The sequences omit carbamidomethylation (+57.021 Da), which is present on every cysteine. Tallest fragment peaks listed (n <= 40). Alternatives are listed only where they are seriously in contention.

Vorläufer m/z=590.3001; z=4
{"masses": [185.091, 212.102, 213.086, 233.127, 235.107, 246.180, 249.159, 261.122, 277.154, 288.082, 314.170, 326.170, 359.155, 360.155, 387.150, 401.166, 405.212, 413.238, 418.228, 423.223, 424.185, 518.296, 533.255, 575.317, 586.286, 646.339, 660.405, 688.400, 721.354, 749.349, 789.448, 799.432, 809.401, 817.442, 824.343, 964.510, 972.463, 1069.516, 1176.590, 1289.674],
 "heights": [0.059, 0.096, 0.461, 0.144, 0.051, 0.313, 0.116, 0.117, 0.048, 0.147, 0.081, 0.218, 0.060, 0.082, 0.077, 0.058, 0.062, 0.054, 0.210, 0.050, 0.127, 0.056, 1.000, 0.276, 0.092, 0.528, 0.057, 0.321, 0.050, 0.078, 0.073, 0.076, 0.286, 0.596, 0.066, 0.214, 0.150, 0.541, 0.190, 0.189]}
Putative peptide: KFELGLEFPN(+0.98)LPYYIDGDVK
Chance of being right: 0.95
PTMs: deamidation on N10; Mass error: -5.0 ppm; Explained intensity: 95%; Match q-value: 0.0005; Protein match: Glutathione S-transferase class-mu 26 kDa isozyme (P08515); Residues: 45-64; Neutral mass: 2357.171 Da; Stretches of unproven order: K1-E3, P9-N10, G17-D18, V19-K20
Fragment assignments:
533.255	y5
817.442	b7
1069.516	y9
646.339	y6
213.086	internal PN(+0.98)
688.400	b6
246.180	y2
809.401	y7
575.317	b5
326.170	internal PN(+0.98)L
964.510	b8
418.228	y4
1176.590	b10
1289.674	b11
972.463	y8
288.082	internal DGD
233.127	internal PY-CO
424.185	internal PYY
261.122	internal PY
249.159	internal YI-CO
586.286	internal PN(+0.98)LPY
360.155	internal FPN(+0.98)
749.349	internal PN(+0.98)LPYY
387.150	internal DGDV
799.432	b7-H2O
789.448	a7
405.212	b3
185.091	internal PN(+0.98)-CO
401.166	internal IDGD
660.405	a6
518.296	b4
413.238	internal ELGL
423.223	internal PN(+0.98)LP
277.154	internal YI

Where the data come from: This sample is of Mus musculus origin. Sample details: material: neutrophils; treatment: fMLP; bait GST-Rac1-G15A; extract: GST-Rac1-G15A pull-down, high-pH reversed-phase fractions. Protein cleavage by trypsin. For these measurements the instrument was Orbitrap Fusion Lumos and fragmentation was done by HCD.